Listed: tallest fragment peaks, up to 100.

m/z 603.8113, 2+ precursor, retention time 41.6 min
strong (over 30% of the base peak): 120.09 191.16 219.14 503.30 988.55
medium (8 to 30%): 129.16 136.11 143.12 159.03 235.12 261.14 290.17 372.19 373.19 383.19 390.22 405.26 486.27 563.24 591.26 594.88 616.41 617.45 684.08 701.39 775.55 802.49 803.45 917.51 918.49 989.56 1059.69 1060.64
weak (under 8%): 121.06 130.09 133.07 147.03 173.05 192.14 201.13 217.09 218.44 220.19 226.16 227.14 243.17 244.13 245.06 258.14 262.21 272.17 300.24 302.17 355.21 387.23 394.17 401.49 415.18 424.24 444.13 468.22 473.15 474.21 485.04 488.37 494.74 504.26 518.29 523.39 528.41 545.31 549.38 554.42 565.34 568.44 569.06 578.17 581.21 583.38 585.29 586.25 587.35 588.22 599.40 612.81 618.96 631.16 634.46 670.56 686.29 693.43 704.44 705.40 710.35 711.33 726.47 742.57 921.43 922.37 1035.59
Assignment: FAAN[+0.9840]WIIENK
Confidence in the match: 99%
Other candidates: nothing close
Modifications: deamidation on N4 | Formula: C57H83N13O16 | Bond coverage: 8 of 9 | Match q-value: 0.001 | Neutral mass: 1205.608 Da
Labelled peaks:
261.14,y2
390.22,y3
503.30,y4
616.41,y5
802.49,y6
917.51,y7
988.55,y8
1059.69,y9
219.14,b2
290.17,b3
405.26,b4
591.26,b5
704.44,b6
129.16,y1-H2O
243.17,y2-H2O
244.13,y2-NH3
372.19,y3-H2O
373.19,y3-NH3
486.27,y4-NH3
599.40,y5-NH3
201.13,b2-H2O
272.17,b3-H2O
387.23,b4-H2O
686.29,b6-H2O
191.16,a2
594.88,p-H2O^2+
159.03,immonium W
504.26,y4 isotope
617.45,y5 isotope
803.45,y6 isotope
918.49,y7 isotope
989.56,y8 isotope

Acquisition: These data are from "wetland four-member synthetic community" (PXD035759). Cell pellets lysed in SDS/DTT buffer at 60 °C, TCA/acetone precipitation, filter-aided sample preparation with Trypsin/LysC digestion; 2D-LC-MS/MS, label-free, on an Orbitrap instrument. Sample details: organism: Ruminiclostridium cellulolyticum + Desulfovibrio vulgaris + Methanospirillum hungatei + Methanosaeta concilii; strain: H10 + Hildenborough + JF-1 + GP6; material: cells (quad-culture cell pellet); medium: modified VM medium with 10 g/L cellulose. Proteins were digested with trypsin. Fragmentation was carried out by HCD, with LTQ Orbitrap Elite as the instrument. Expect fragment mass errors of up to 0.5 m/z.